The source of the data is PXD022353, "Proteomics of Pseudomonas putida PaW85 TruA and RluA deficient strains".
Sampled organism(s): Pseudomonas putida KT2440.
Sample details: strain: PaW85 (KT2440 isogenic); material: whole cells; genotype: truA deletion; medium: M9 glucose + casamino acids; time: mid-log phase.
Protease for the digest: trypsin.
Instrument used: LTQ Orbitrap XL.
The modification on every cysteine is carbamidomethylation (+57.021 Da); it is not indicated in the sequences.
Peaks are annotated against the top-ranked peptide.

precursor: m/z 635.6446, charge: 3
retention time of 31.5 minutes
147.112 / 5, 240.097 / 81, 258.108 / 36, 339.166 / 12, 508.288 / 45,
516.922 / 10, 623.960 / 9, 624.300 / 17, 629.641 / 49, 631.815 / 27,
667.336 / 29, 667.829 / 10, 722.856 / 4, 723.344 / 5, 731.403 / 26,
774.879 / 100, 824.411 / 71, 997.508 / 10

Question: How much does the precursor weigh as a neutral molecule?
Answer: Subtract 1.00728 from the m/z and multiply the result by 3: 1903.912 Da.

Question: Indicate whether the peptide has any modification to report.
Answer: None.

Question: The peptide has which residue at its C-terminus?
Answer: Lysine, K.

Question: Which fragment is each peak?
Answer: 147.112 = y1 +K, 731.403 = y7, 997.508 = y9 +HE, 631.815 = y11^2 +HQ, 667.336 = y12^2 +A, 774.879 = y14^2 +SQ, 516.922 = y14^3, 824.411 = y15^2 +V, 258.108 = b2 +EQ, 722.856 = y13-NH3^2, 240.097 = b2-H2O, 339.166 = b3-H2O, 629.641 = precursor-H2O^3

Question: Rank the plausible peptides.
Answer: EQVSQAHQHEGQTGQLK [90%]